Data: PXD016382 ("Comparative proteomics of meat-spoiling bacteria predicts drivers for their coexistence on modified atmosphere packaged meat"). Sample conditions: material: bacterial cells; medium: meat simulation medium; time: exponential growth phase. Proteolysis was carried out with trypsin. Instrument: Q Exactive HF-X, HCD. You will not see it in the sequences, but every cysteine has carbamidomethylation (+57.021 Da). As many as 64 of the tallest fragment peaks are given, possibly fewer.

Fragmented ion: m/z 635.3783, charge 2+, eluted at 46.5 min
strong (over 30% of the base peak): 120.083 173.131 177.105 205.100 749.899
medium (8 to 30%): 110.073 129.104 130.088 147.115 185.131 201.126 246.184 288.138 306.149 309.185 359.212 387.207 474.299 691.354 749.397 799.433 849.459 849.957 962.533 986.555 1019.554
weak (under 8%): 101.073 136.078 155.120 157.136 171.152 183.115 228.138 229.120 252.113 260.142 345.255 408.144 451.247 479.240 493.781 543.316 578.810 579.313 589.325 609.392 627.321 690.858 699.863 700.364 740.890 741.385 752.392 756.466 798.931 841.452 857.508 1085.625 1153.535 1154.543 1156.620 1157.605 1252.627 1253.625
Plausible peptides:
1. ALVETFHVVVR (0.99)
PTMs: none; Calculated mass: 1268.7241 Da; Error: +14.1 ppm; Explained intensity: 18%; Precursor neutral mass: 1268.742 Da
Peak identities:
- 110.073: imm H
- 120.083: imm F
- 157.136: a2
- 185.131: b2
- 493.781: y8++
- 543.316: y9++
- 609.392: y5
- 756.466: y6
- 857.508: y7
- 986.555: y8
- 1085.625: y9
Apparently also in the isolation window: GFTVVQNHGPIYDEVVK/3 at m/z 634.67, with y1 147.115, b2 205.100, y2 246.184, b3 306.149, y3 345.255, y4 474.299, y5 589.325, y6 752.392, y8 962.533, y9 1019.554, y10 1156.620